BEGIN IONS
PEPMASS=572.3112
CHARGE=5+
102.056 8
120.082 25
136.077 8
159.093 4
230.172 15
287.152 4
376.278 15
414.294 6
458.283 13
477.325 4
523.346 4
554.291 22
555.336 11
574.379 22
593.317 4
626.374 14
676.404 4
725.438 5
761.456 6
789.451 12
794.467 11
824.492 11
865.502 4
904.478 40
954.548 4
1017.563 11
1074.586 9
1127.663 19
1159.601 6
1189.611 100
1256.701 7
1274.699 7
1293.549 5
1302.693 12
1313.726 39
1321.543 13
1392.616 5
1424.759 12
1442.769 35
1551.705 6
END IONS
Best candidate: [+229.1629]-VEPPHDLGDILEGEFRPGFFK[+229.1629]
Posterior probability: 99%
PTMs: a TMT 6/10/11-plex tag on the N-terminus and a TMT 6/10/11-plex tag on K21
Molecular formula: C128[13C]8H203N29[15N]2O36
Error: -0.7 ppm
Share of listed intensity explained: 74%
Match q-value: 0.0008
Taxon: Cupriavidus necator
Residues the ladder does not order: V1-E2, P4-H5, F15-R16, P17-F19
Fragment ions:
102.056 immonium E
120.082 immonium F
230.172 whole tag
376.278 y1
458.283 b2
523.346 y2
555.336 b3
761.456 a5
789.451 b5
824.492 y5
904.478 b6
1017.563 b7
1074.586 b8
1127.663 y7
1159.601 b19-NH3^2
1189.611 b9
1256.701 y8
1274.699 a10
1302.693 b10
1313.726 y9
1424.759 y10-H2O
1442.769 y10

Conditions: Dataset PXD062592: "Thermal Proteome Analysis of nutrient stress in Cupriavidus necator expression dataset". The biological material was derived from Cupriavidus necator H16. Recorded for this sample: strain: H16; material: cells. The peptides result from digestion with trypsin. Analysis was carried out on Q Exactive. Processing: isotope clusters collapsed and converted to charge 1; other peaks left as measured.